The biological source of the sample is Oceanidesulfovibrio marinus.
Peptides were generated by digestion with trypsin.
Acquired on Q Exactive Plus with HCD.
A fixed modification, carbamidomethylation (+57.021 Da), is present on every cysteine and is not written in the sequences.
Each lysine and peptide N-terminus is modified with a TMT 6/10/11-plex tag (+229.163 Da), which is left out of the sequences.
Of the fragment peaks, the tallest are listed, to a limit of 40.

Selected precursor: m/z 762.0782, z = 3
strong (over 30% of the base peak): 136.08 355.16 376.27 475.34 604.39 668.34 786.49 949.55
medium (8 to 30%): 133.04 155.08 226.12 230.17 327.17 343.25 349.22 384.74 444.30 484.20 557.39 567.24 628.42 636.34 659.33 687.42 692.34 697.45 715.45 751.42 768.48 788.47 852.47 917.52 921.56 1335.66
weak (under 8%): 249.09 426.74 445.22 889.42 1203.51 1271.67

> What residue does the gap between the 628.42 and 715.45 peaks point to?
Delta = 87.03; match: serine (S) (residue mass 87.03).

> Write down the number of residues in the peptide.
The peptide has 17 residues.

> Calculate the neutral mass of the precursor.
Result 2283.213 Da; calc: (m/z − 1.00728) × 3.

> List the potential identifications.
1. ITIASAYPGAEETM[Oxidation]EVK: 0.99

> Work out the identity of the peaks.
376.27 (y1); 949.55 (b7); 786.49 (b6); 136.08 (immonium Y); 475.34 (y2); 668.34 (y10++); 604.39 (y3); 355.16 (internal PGAE); 768.48 (b6-H2O); 715.45 (b5); 226.12 (internal PGA); 155.08 (internal PG); 628.42 (b4); 788.47 (y5-CH4SO); 484.20 (internal PGAEE); 852.47 (y5); 230.17 (whole tag); 751.42 (y4); 557.39 (b3); 636.34 (y10-CH4SO++); 659.33 (y10-H2O++); 697.45 (b5-H2O); 687.42 (y4-CH4SO); 921.56 (a7); 1335.66 (y10); 343.25 (b1); 444.30 (b2); 917.52 (y6-CH4SO); 426.74 (y5++); 1271.67 (y10-CH4SO); 249.09 (internal TM[Oxidation])

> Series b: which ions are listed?
b1, b2, b3, b4, b5, b6 and b7.

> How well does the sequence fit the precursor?
Calculation gives m/z 762.0764, hence an error of +2.4 ppm.